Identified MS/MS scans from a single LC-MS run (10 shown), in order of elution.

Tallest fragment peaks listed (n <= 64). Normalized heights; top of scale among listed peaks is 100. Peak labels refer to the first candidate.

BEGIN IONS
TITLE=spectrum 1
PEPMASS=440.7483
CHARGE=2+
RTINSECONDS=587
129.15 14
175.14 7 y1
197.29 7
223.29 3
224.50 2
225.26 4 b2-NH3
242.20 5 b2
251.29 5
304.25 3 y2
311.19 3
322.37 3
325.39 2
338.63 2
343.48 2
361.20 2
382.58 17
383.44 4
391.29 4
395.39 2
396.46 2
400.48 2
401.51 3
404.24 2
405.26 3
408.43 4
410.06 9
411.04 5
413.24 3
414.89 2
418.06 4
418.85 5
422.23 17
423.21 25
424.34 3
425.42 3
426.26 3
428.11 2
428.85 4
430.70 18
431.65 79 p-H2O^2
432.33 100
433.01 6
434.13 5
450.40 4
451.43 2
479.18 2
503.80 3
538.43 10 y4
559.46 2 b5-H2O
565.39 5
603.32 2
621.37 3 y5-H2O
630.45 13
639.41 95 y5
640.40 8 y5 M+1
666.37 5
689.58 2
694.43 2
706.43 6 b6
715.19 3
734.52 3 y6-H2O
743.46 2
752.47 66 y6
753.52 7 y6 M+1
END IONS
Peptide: KITSFER
Conf.: 99%
Other candidates: n/a
Mods: none; Neutral mass: 879.482 Da

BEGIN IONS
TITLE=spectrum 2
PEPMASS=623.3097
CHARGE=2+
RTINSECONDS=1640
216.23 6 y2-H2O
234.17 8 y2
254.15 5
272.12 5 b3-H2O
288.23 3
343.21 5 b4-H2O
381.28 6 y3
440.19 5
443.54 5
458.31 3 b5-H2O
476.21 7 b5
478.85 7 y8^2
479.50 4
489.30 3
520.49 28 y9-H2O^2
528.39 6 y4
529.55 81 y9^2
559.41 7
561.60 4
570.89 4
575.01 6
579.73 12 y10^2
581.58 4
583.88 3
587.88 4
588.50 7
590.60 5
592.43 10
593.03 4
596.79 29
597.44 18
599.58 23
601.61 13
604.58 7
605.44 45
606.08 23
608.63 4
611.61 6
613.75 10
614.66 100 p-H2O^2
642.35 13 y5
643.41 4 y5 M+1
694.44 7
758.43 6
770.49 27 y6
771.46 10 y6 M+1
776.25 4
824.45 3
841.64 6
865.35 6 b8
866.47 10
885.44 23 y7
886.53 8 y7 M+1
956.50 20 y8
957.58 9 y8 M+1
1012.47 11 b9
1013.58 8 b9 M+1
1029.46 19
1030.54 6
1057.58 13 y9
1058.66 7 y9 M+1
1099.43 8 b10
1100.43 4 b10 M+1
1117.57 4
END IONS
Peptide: STTADKNFFSK
Conf.: 99%
Other candidates: n/a
Mods: none; Neutral mass: 1244.605 Da

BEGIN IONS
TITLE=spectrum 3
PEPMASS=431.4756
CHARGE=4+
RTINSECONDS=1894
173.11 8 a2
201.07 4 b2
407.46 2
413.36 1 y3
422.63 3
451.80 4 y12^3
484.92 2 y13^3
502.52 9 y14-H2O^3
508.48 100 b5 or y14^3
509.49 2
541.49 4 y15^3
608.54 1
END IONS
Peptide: TVAVHSEADSLSLHTR
Conf.: 90%
Other candidates: n/a
Mods: none; Neutral mass: 1721.873 Da

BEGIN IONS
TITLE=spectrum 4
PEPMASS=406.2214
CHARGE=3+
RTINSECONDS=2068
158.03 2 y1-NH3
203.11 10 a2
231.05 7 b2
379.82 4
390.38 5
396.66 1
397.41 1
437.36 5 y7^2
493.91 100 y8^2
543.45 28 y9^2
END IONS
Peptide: MVLDGEIQRR
Conf.: 90%
Other candidates: n/a
Mods: none; Neutral mass: 1215.642 Da

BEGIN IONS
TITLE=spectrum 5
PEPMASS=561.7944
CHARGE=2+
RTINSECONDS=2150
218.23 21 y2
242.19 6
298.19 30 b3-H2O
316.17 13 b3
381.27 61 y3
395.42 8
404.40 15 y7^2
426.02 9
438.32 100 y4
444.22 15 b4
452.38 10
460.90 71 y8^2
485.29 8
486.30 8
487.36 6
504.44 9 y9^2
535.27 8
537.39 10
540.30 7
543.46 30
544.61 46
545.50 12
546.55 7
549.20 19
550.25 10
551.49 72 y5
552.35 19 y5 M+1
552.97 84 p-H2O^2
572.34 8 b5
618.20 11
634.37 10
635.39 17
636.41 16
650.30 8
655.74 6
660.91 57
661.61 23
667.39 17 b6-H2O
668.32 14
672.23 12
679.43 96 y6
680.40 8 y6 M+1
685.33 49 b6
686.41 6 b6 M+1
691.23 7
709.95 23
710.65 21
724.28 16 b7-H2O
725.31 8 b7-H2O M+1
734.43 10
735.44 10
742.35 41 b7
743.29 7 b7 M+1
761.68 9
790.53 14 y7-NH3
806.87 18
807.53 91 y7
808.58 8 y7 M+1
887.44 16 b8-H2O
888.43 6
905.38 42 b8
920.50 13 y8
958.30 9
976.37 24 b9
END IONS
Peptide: DSLQQIGYAK
Conf.: 99%
Other candidates: n/a
Mods: none; Neutral mass: 1121.574 Da

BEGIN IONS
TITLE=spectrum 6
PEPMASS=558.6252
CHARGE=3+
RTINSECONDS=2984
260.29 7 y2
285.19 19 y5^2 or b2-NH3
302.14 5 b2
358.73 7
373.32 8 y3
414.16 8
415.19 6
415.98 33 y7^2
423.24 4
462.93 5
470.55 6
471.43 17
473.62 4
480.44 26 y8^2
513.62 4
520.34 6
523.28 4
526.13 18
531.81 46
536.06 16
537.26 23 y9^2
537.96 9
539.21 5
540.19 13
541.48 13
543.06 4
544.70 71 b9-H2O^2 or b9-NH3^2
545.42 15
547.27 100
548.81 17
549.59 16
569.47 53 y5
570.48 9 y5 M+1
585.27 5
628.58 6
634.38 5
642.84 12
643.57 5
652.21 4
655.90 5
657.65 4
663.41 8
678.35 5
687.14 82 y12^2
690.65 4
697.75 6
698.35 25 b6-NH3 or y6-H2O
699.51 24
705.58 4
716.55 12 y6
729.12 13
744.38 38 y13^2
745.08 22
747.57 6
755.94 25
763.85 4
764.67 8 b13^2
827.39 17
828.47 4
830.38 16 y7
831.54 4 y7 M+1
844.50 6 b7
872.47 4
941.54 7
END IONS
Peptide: WDGKDIENM(ox)PVLIK
Conf.: 99%
Other candidates: n/a
Mods: oxidation on M9; Neutral mass: 1672.854 Da

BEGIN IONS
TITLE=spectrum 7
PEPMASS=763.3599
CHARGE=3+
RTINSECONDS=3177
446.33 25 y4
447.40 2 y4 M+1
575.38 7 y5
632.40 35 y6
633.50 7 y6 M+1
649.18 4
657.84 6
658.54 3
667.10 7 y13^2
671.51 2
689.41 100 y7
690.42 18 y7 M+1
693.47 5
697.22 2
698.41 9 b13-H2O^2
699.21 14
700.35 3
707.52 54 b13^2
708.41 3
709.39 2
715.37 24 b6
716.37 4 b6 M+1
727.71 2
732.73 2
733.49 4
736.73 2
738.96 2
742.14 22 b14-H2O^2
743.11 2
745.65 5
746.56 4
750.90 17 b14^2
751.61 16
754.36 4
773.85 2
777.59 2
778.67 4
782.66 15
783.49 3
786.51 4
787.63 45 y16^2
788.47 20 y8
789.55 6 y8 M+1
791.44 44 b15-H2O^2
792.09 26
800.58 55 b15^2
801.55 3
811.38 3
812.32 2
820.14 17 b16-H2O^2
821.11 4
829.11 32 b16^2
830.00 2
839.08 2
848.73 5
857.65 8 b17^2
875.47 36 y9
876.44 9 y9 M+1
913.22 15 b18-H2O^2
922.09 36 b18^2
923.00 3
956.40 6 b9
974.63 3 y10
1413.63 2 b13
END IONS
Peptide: FSDEHVPGSPFNVSVGGEPSSR
Conf.: 90%
Other candidates: n/a
Mods: none; Neutral mass: 2287.058 Da

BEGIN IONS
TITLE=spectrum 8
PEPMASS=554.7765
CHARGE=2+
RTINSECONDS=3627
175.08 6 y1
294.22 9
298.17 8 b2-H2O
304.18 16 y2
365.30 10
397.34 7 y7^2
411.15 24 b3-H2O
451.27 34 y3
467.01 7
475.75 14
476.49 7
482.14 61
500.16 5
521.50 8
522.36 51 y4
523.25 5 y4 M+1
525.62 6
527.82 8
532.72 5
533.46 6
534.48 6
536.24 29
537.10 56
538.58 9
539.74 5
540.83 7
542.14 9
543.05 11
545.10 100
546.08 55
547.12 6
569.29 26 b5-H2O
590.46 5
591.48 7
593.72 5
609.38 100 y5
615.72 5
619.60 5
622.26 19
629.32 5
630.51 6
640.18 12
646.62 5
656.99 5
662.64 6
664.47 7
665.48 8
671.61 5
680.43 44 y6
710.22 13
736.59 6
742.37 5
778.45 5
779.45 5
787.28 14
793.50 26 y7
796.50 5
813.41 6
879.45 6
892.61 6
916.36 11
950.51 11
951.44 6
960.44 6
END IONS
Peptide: EWLASAFER
Conf.: 99%
Other candidates: n/a
Mods: none; Neutral mass: 1107.538 Da

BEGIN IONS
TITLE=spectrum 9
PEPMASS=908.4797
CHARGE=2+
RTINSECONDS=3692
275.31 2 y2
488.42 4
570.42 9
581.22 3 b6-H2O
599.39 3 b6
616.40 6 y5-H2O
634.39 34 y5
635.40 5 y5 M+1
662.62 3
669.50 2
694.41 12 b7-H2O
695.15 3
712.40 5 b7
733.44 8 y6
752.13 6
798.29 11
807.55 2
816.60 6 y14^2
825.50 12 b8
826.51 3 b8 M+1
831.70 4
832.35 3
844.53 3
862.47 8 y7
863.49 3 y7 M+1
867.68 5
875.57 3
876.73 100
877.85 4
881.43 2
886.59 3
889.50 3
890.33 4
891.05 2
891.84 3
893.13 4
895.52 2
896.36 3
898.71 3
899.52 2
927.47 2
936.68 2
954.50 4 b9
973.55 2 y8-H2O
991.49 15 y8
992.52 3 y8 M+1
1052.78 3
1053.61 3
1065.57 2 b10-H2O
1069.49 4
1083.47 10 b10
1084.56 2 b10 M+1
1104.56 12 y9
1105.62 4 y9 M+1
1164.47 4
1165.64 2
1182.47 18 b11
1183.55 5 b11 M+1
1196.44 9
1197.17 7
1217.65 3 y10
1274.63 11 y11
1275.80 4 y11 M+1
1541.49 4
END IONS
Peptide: AIEDLGLLEEVPM(ox)DKK
Conf.: 99%
Other candidates: n/a
Mods: oxidation on M13; Neutral mass: 1814.945 Da

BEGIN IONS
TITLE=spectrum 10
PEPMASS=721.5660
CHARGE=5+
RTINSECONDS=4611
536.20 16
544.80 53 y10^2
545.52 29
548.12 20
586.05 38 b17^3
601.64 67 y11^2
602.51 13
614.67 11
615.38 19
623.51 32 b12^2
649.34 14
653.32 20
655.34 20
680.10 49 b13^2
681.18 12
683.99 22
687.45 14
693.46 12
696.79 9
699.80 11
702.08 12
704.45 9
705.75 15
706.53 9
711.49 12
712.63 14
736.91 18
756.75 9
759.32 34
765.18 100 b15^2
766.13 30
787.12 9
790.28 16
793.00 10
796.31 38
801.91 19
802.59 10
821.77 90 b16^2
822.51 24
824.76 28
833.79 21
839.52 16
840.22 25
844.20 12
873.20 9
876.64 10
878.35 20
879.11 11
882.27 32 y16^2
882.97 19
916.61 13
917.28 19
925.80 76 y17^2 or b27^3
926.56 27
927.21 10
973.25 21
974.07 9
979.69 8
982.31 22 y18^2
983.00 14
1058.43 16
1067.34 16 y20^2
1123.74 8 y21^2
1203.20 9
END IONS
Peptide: GDIHAVESHGNQLLGLLSDMDTVLGSDSHFLLGR
Conf.: 90%
Other candidates: n/a
Mods: none; Neutral mass: 3602.794 Da

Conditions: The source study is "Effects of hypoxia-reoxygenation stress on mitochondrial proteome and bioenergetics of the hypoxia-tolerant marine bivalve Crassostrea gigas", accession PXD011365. The sample is from Magallana gigas. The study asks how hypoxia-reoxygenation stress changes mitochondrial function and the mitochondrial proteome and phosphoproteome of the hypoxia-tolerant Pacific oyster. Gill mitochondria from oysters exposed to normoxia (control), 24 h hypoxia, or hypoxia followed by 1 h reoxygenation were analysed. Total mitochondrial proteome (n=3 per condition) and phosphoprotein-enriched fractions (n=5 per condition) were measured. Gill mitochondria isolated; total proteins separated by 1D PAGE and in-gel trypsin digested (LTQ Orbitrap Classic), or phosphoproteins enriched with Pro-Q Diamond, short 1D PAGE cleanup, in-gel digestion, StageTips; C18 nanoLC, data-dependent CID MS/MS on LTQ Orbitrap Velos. Sample details: material: gill mitochondria. Proteolysis was carried out with trypsin. Fragmentation used: CID. The fragment scans are low resolution (about ±0.5 m/z).